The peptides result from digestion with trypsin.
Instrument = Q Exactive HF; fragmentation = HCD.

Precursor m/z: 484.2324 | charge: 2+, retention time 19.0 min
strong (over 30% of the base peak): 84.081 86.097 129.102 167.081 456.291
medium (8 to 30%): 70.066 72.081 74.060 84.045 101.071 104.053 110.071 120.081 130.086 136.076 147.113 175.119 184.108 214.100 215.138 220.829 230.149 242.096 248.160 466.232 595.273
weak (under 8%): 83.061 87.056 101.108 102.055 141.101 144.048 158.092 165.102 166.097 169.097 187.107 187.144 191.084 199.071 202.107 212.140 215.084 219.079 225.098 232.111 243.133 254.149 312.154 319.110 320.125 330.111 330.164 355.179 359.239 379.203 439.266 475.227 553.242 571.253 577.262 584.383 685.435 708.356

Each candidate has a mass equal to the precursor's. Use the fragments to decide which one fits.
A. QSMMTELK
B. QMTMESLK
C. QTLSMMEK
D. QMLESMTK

QMLESMTK (D). Matched b and y ions by option: 1 for A, 2 for B, 1 for C and 6 for D.

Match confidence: very high, 99%
Peak identities:
ion	m/z
imm. T	74.060
imm. E-H2O	84.045
imm. K-NH3	84.081
imm. L/I	86.097
a1	101.071
imm. K	101.108
imm. E	102.055
imm. M	104.053
y1-H2O	129.102
y1-NH3	130.086
y1	147.113
y2-H2O	230.149
a2	232.111
b2-H2O	242.096
y2	248.160
int LES-H2O	312.154
int SMT	320.125
int LES	330.164
b3-H2O	355.179
y3	379.203
y4	466.232
prec-H2O++	475.227
b5-H2O	571.253
y5-H2O	577.262
y5	595.273
y6	708.356